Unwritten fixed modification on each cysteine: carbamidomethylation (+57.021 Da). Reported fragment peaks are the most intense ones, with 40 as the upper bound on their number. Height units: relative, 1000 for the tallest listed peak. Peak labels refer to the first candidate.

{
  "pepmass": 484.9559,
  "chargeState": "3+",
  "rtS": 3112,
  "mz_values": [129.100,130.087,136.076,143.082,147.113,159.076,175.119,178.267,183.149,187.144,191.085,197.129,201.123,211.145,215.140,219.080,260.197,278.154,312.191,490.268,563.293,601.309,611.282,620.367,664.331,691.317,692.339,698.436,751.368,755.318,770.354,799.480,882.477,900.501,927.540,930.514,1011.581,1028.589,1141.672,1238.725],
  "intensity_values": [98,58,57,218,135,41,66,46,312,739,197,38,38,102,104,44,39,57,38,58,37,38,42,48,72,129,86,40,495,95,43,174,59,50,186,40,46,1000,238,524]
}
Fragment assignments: 1028.589 y9, 187.144 a2, 1238.725 y11, 183.149 int. IP-28, 1141.672 y10, 927.540 y8, 799.480 y7, 147.113 y1, 215.140 b2, 211.145 int. IP, 130.087 y1-17, 698.436 y6, 260.197 y2, 197.129 b2-18, 312.191 b3
Interpretation: TIPITQTNRPALK (near certain)
PTMs: none
Elemental formula: C64H113N19O19
Bond coverage: 8 of 12
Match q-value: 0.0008
Measured neutral mass: 1451.846 Da
Order taken from the database: T1-I2, N8-A11

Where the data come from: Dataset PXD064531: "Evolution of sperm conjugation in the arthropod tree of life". Protein cleavage by trypsin. What were the spectra measured on? Orbitrap Fusion Lumos.